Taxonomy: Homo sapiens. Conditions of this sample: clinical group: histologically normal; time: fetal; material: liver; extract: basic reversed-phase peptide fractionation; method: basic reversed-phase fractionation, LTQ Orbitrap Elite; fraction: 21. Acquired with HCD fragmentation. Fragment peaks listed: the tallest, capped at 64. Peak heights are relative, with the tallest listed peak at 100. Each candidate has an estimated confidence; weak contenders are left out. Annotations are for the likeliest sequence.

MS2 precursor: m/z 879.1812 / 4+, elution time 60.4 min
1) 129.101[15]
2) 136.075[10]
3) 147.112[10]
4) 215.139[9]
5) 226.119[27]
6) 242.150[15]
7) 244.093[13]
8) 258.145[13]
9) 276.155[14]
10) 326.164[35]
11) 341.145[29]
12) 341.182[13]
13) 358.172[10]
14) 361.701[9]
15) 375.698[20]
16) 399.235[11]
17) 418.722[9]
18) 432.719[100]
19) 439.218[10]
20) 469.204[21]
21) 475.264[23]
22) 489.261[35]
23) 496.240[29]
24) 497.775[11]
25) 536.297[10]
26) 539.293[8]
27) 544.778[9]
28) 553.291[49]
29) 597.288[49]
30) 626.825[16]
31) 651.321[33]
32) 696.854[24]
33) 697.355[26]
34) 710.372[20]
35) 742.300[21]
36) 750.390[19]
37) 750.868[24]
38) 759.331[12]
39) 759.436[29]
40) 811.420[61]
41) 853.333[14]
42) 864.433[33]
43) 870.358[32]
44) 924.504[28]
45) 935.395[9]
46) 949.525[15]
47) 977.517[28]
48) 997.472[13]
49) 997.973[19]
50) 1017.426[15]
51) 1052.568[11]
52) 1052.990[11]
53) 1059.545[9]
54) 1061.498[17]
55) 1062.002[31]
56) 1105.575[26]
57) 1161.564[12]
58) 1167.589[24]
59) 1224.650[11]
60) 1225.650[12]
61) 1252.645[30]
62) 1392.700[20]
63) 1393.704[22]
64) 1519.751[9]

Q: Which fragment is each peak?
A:
- 147.112: y1
- 276.155: y2
- 439.218: y3
- 496.240: y4
- 597.288: y5
- 710.372: y6
- 811.420: y7
- 924.504: y8
- 1052.568: y9
- 1167.589: y10
- 1392.700: y12
- 696.854: y12^2
- 399.235: b3
- 536.297: b4
- 651.321: b5
- 326.164: b5^2
- 750.390: b6
- 375.698: b6^2
- 864.433: b7
- 432.719: b7^2
- 977.517: b8
- 489.261: b8^2
- 1105.575: b9
- 553.291: b9^2
- 1252.645: b10
- 626.825: b10^2
- 997.472: b17^2
- 1061.498: b18^2
- 129.101: y1-H2O
- 258.145: y2-H2O
- 544.778: b9-NH3^2
- 1052.990: b18-NH3^2
- 949.525: a8
- 1224.650: a10
- 215.139: int IT
- 226.119: int QP
- 242.150: int IQ
- 244.093: int QD
- 341.145: int PQD
- 341.182: int PDK
- 469.204: int QPQD
- 136.075: Y immonium
- 697.355: y12^2 iso1
- 997.973: b17^2 iso1
- 1062.002: b18^2 iso1
- 1225.650: a10 iso1
- 1393.704: y12 iso1

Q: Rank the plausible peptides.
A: RLEHDVNIQFPDKDDGNQPQDQITITGYEK - very high

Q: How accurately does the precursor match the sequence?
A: The calculated m/z comes out at 879.1775, for an error of +4.2 ppm.